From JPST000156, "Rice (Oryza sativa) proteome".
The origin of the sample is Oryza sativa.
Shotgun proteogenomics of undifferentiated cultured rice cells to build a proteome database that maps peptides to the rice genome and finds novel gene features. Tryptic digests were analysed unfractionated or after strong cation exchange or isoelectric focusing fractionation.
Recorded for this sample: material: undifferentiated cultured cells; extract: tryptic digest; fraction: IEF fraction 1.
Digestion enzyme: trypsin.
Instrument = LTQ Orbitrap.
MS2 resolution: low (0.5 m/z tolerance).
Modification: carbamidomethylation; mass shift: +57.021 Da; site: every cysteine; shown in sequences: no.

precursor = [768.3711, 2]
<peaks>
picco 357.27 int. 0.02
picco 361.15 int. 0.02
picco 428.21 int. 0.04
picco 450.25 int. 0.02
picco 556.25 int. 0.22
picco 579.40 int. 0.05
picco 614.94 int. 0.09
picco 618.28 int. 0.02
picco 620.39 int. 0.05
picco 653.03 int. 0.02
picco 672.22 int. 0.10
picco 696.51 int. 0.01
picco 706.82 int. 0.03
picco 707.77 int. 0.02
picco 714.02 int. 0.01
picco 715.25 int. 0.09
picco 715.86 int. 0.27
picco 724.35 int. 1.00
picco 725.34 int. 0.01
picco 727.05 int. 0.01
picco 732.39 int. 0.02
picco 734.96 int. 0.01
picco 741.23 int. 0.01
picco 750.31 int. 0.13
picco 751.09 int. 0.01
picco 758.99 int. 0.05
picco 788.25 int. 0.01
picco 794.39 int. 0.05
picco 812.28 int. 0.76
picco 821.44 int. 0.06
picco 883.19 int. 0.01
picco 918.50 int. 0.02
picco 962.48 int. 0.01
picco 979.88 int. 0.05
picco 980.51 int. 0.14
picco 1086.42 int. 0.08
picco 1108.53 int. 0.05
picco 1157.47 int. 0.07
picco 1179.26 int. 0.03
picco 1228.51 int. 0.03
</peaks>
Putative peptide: RAEAQPAPPPAAADSS
P(correct): 99%
Alternatives: -
Modifications: none
Elemental formula: C64H102N20O24
Mass error: -6.5 ppm
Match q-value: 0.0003
Organism: Oryza sativa
Observed mass: 1534.728 Da
Fragment assignments: 724.35: b(7); 812.28: y(9); 715.86: b(15)^2; 556.25: b(5); 980.51: y(11); 672.22: b(14)^2; 715.25: y(8); 614.94: b(13)^2; 1086.42: b(11); 1157.47: b(12); 821.44: b(8); 1108.53: y(12); 579.40: b(12)^2; 794.39: y(9)-H2O; 428.21: b(4); 1228.51: b(13); 918.50: b(9); 618.28: y(7); 725.34: b(7) isotope